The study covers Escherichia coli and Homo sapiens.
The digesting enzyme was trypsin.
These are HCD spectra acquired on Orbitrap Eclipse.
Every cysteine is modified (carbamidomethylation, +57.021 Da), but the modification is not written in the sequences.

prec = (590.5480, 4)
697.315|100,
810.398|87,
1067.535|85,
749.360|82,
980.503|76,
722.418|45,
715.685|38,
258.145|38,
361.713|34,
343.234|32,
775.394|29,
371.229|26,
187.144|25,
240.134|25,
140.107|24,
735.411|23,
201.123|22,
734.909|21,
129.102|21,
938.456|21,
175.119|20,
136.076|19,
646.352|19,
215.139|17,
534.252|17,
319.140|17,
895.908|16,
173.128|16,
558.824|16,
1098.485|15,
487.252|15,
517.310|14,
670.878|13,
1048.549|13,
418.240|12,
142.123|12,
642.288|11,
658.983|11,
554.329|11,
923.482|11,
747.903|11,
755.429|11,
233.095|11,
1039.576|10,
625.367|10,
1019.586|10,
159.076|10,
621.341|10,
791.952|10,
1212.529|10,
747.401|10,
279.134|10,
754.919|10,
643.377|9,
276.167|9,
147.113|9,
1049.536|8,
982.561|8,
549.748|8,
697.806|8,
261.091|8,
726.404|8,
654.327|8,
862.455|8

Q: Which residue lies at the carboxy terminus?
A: Arginine, written R.

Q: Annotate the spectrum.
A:
imm Y	136.08
y1	175.12
a2	187.14
b2	215.14
y3	418.24
y4	517.31
y8^2	549.75
y10^2	642.29
y5	646.35
y15^3	658.98
y11-18^2	697.32
y11-17^2	697.81
y17^3	715.69
y18^3	749.36
y6	775.39
y14^2	895.91
y7	938.46
y8	1098.49
y9	1212.53

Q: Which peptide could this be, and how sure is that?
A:
1. LTGIK[Propionyl]HELQANCYEEVKDR: 85%

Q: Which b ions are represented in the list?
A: b2.

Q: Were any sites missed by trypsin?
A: The chain stayed uncut after K17, which makes 1.

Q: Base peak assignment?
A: mz=697.315; ion=y11-18^2; description=the last 11 residues (QANCYEEVKDR), charge 2+ after loss of water

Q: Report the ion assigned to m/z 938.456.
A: At m/z 938.456 the ion is y7, which denotes the last 7 residues (YEEVKDR), charge 1+.